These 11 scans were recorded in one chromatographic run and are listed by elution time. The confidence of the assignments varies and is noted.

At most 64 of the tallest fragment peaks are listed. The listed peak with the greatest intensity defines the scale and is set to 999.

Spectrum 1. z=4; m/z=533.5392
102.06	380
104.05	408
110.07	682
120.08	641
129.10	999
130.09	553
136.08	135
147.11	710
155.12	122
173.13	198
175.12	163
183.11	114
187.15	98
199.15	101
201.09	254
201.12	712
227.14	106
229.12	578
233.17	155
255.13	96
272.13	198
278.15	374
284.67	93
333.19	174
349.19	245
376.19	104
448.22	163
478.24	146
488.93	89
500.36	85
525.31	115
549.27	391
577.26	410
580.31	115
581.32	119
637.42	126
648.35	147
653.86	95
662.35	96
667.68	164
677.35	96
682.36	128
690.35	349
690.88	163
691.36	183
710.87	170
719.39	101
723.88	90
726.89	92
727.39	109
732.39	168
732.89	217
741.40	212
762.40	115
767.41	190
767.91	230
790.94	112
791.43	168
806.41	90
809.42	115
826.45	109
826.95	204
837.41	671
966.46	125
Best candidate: KAGTTHLDRPVFGTVAEAMK isolated at M+2
Posterior probability: 99%
Other possibilities: -
Fragment matches:
- 147.11: y1
- 278.15: y2
- 349.19: y3
- 478.24: y4
- 549.27: y5
- 648.35: y6
- 806.41: y8
- 710.87: y13 2+
- 767.41: y14 2+
- 667.68: y19 3+
- 690.88: b13 2+
- 741.40: b14 2+
- 790.94: b15 2+
- 826.45: b16 2+
- 129.10: y1-H2O
- 130.09: y1-NH3
- 183.11: b2-NH3
- 580.31: b11-NH3 2+
- 653.86: b12-NH3 2+
- 682.36: b13-NH3 2+
- 732.39: b14-H2O 2+
- 732.89: b14-NH3 2+
- 173.13: internal-TV-CO
- 201.09: internal-AE
- 201.12: internal-TV
- 229.12: internal-LD
- 272.13: internal-AEA
- 102.06: imm(E)
- 104.05: imm(M)
- 110.07: imm(H)
- 120.08: imm(F)
- 767.91: y14 2+ isotope
- 791.43: b15 2+ isotope

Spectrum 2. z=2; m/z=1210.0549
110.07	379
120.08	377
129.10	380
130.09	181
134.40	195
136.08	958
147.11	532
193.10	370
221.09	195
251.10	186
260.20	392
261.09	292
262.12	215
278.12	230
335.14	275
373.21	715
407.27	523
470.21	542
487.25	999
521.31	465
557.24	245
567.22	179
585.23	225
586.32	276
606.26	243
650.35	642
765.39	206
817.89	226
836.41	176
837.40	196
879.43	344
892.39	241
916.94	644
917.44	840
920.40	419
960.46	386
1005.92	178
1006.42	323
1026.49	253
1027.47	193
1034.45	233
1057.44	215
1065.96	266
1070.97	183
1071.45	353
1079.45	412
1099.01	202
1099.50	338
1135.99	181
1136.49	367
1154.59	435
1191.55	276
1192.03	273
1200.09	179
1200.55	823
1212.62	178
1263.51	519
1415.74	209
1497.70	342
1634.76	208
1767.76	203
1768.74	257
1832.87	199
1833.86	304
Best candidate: GYGGYSPTHNNDKFNDENFIK isolated at M+2
Posterior probability: 99%
Other possibilities: -
Fragment matches:
- 147.11: y1
- 260.20: y2
- 407.27: y3
- 521.31: y4
- 650.35: y5
- 765.39: y6
- 879.43: y7
- 1026.49: y8
- 1154.59: y9
- 1497.70: y12
- 1634.76: y13
- 817.89: y13 2+
- 1832.87: y15
- 916.94: y15 2+
- 960.46: y16 2+
- 1099.01: y19 2+
- 221.09: b2
- 278.12: b3
- 335.14: b4
- 585.23: b6
- 920.40: b9
- 1034.45: b10
- 1263.51: b12
- 1767.76: b16
- 1005.92: b18 2+
- 1079.45: b19 2+
- 1135.99: b20 2+
- 129.10: y1-H2O
- 130.09: y1-NH3
- 567.22: b6-H2O
- 193.10: a2
- 557.24: a6
- 892.39: a9
- 1200.55: prec-NH3 2+
- 251.10: internal-YS
- 262.12: internal-FN
- 110.07: imm(H)
- 120.08: imm(F)
- 136.08: imm(Y)
- 917.44: y15 2+ isotope
- 1006.42: b18 2+ isotope
- 1136.49: b20 2+ isotope
- 1833.86: y15 isotope

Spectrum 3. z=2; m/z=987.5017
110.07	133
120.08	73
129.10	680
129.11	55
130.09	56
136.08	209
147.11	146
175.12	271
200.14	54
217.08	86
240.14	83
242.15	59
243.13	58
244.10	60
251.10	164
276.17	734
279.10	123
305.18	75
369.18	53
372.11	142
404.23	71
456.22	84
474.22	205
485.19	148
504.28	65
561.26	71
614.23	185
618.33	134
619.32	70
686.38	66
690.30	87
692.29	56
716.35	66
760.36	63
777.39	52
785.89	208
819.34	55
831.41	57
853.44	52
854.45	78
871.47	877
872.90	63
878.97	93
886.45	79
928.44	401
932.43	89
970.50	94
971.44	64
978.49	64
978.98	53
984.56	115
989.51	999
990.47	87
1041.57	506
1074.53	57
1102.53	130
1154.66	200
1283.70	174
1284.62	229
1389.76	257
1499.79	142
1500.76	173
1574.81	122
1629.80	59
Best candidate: SEKESEELGLPGVNLDTR isolated at M+1
Posterior probability: 99%
Other possibilities: -
Fragment matches:
- 175.12: y1
- 276.17: y2
- 504.28: y4
- 618.33: y5
- 871.47: y8
- 984.56: y9
- 1041.57: y10
- 1154.66: y11
- 1283.70: y12
- 1499.79: y14
- 878.97: y16 2+
- 217.08: b2
- 474.22: b4
- 561.26: b5
- 690.30: b6
- 819.34: b7
- 932.43: b8
- 1102.53: b10
- 854.45: y8-NH3
- 456.22: b4-H2O
- 971.44: b9-H2O
- 978.49: prec-NH3 2+
- 243.13: internal-EL

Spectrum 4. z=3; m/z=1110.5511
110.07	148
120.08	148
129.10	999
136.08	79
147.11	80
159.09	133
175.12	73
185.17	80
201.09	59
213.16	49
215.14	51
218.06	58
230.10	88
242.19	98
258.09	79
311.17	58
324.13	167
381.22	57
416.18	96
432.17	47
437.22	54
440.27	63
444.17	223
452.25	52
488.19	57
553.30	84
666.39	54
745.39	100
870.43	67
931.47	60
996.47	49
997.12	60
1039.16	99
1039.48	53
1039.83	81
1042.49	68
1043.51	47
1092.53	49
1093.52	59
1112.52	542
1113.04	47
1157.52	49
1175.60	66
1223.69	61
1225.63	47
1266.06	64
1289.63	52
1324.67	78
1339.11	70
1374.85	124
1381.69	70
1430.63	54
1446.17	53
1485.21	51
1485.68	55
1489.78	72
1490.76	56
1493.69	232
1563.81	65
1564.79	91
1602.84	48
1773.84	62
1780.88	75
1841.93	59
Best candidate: VLKPGGVFGVYEWVMTDKYDETNEEHRK isolated at M+3
Posterior probability: 60%
Other possibilities: -
Fragment matches:
- 147.11: y1
- 440.27: y3
- 1042.49: y8
- 1157.52: y9
- 1493.69: y25 2+
- 213.16: b2
- 129.10: y1-H2O
- 931.47: b17-NH3 2+
- 185.17: a2
- 110.07: imm(H)
- 120.08: imm(F)
- 136.08: imm(Y)
- 159.09: imm(W)

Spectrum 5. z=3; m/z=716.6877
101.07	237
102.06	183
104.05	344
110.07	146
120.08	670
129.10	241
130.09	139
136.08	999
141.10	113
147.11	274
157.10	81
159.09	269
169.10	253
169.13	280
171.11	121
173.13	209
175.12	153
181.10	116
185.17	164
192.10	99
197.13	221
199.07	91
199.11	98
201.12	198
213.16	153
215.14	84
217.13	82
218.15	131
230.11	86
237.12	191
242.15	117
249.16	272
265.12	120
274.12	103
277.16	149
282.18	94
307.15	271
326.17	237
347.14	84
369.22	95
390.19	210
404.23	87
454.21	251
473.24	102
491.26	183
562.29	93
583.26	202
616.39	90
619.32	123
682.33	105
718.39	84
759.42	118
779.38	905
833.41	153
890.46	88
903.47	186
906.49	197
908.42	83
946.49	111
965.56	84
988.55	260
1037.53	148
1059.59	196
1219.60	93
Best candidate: LYEGVNYSIESIPVEFC(cam)K isolated at M+1
Posterior probability: 90%
Other possibilities: -
Fragment matches:
- 147.11: y1
- 307.15: y2
- 454.21: y3
- 583.26: y4
- 682.33: y5
- 779.38: y6
- 390.19: y6 2+
- 277.16: b2
- 562.29: b5
- 129.10: y1-H2O
- 130.09: y1-NH3
- 908.42: b8-H2O
- 249.16: a2
- 326.17: internal-PVE
- 473.24: internal-PVEF
- 102.06: imm(E)
- 120.08: imm(F)
- 136.08: imm(Y)

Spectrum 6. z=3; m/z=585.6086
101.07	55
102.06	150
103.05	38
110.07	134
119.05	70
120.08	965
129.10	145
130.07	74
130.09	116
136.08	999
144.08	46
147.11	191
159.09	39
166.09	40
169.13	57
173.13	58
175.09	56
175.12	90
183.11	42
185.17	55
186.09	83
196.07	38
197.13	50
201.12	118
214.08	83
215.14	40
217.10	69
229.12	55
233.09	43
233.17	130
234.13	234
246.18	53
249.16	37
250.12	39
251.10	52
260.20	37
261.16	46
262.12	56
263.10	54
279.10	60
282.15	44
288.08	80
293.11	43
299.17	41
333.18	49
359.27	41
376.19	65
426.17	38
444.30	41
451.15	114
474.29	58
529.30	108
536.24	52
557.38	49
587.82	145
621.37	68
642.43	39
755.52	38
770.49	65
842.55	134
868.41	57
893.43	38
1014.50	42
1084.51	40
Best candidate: YDGDIYENYFDLVK isolated at M+1
Posterior probability: 95%
Other possibilities: -
Fragment matches:
- 147.11: y1
- 246.18: y2
- 359.27: y3
- 474.29: y4
- 621.37: y5
- 279.10: b2
- 451.15: b4
- 129.10: y1-H2O
- 130.09: y1-NH3
- 251.10: a2
- 201.12: internal-DI-CO
- 229.12: internal-DI
- 263.10: internal-FD
- 288.08: internal-DGD
- 293.11: internal-YE
- 376.19: internal-FDL
- 426.17: internal-YFD
- 102.06: imm(E)
- 120.08: imm(F)
- 136.08: imm(Y)

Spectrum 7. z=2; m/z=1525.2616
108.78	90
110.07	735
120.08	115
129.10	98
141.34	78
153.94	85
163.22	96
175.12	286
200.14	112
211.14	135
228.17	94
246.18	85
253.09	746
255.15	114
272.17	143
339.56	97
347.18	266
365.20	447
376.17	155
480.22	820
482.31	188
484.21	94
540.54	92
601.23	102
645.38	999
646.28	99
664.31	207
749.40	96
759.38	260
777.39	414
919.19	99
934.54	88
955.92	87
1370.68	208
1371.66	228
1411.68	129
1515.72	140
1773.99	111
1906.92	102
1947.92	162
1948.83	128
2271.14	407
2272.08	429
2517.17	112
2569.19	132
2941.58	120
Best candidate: NLHDPSIPIIFSNNDYVYANDYPLPR isolated at M+2
Posterior probability: 90%
Other possibilities: -
Fragment matches:
- 175.12: y1
- 272.17: y2
- 482.31: y4
- 645.38: y5
- 1370.68: y11
- 1947.92: y16
- 2271.14: y19
- 365.20: b3
- 480.22: b4
- 664.31: b6
- 777.39: b7
- 255.15: y2-NH3
- 347.18: b3-H2O
- 759.38: b7-H2O
- 200.14: a2
- 749.40: a7
- 211.14: internal-IP
- 253.09: internal-HD
- 110.07: imm(H)
- 120.08: imm(F)

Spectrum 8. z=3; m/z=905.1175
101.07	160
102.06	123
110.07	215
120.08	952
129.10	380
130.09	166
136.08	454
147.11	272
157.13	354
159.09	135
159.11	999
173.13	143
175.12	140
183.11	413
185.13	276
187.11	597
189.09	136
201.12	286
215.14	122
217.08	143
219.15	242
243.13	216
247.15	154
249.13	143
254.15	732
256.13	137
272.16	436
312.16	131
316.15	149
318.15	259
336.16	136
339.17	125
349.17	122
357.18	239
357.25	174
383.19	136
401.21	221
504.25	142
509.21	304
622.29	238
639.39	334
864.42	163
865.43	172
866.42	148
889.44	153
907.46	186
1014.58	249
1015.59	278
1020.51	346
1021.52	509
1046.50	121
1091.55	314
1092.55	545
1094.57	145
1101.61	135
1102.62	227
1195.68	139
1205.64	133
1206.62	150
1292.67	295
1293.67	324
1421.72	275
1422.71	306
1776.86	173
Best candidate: SVSTFVTDVSSDEYNETLVHELIK isolated at M+1
Posterior probability: 90%
Other possibilities: -
Fragment matches:
- 147.11: y1
- 639.39: y5
- 1195.68: y10
- 1776.86: y15
- 1046.50: y18 2+
- 187.11: b2
- 129.10: y1-H2O
- 130.09: y1-NH3
- 256.13: b3-H2O
- 357.18: b4-H2O
- 504.25: b5-H2O
- 159.11: a2
- 316.15: internal-VTD
- 318.15: internal-STF-H2O
- 336.16: internal-STF
- 102.06: imm(E)
- 110.07: imm(H)
- 120.08: imm(F)
- 136.08: imm(Y)

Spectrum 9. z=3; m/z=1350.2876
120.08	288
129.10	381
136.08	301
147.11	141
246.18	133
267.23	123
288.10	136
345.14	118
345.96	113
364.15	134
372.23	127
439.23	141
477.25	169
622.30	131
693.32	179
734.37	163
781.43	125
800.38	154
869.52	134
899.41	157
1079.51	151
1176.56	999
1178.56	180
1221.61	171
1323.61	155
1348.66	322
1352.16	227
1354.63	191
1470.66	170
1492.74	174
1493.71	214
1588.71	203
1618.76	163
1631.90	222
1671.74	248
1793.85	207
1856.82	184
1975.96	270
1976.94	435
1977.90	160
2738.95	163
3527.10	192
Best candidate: KFIESETGADYLDFLYNNAGQSC(cam)TFPATDVTDAQMK isolated at M+1
Posterior probability: 80%
Other possibilities: KFIESETGADYLDFLYN(deam)NAGQSC(cam)TFPATDVTDAQMK, probability 5%
Fragment matches (best match):
- 147.11: y1
- 477.25: y4
- 693.32: y6
- 1079.51: y10
- 1176.56: y11
- 1323.61: y12
- 1671.74: y15
- 1856.82: y17
- 734.37: b6
- 1354.63: b12
- 129.10: y1-H2O
- 372.23: b3-NH3
- 800.38: b14-NH3 2+
- 345.14: internal-TGAD
- 120.08: imm(F)
- 136.08: imm(Y)

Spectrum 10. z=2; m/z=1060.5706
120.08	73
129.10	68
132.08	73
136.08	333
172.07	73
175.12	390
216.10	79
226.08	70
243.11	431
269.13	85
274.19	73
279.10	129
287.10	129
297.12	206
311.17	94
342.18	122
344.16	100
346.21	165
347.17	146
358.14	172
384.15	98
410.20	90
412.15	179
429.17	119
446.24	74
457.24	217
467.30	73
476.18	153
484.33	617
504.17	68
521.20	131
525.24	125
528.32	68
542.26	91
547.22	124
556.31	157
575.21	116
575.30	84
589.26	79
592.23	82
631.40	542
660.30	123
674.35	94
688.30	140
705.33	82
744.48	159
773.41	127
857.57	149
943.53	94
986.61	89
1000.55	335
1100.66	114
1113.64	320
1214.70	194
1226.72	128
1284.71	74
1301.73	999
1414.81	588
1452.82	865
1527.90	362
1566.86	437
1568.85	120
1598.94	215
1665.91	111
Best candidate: YDGNAALISNNELIFPIVR isolated at M+1
Posterior probability: 99%
Other possibilities: -
Fragment matches:
- 175.12: y1
- 274.19: y2
- 484.33: y4
- 631.40: y5
- 744.48: y6
- 857.57: y7
- 986.61: y8
- 1100.66: y9
- 1214.70: y10
- 1301.73: y11
- 1414.81: y12
- 1527.90: y13
- 1598.94: y14
- 279.10: b2
- 521.20: b5
- 592.23: b6
- 705.33: b7
- 467.30: y4-NH3
- 1284.71: y11-NH3
- 504.17: b5-NH3
- 688.30: b7-NH3
- 172.07: internal-GN
- 243.11: internal-GNA
- 287.10: internal-DGN
- 358.14: internal-NNE
- 120.08: imm(F)
- 136.08: imm(Y)

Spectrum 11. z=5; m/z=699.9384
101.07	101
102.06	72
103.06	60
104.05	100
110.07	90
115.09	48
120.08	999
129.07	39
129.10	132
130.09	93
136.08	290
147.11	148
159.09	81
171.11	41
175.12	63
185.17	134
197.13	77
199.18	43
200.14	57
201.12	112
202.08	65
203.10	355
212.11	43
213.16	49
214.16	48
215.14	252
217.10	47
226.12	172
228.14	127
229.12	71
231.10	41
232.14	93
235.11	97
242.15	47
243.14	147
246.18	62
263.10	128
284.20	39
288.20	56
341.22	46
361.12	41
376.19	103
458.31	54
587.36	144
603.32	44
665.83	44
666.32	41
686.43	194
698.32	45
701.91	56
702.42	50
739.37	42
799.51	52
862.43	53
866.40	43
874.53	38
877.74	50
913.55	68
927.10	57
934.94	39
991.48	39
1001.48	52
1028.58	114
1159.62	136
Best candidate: FDIVQLFTEEEFKHWMLGHDENSDSNVVK isolated at M+2
Posterior probability: 90%
Other possibilities: -
Fragment matches:
- 147.11: y1
- 246.18: y2
- 862.43: y8
- 991.48: y9
- 877.74: y22 3+
- 263.10: b2
- 376.19: b3
- 603.32: b5
- 129.10: y1-H2O
- 130.09: y1-NH3
- 235.11: a2
- 341.22: internal-IVQ
- 101.07: imm(Q)
- 102.06: imm(E)
- 104.05: imm(M)
- 110.07: imm(H)
- 120.08: imm(F)
- 159.09: imm(W)

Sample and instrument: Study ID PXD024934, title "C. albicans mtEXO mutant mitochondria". The sample derives from Candida albicans. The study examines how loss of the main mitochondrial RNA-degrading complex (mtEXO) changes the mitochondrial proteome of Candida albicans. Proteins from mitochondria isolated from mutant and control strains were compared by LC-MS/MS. Conditions of this sample: material: isolated mitochondria; extract: FASP trypsin digest. Cleavage enzyme: trypsin. Spectra were acquired by HCD fragmentation; the instrument was LTQ Orbitrap Elite.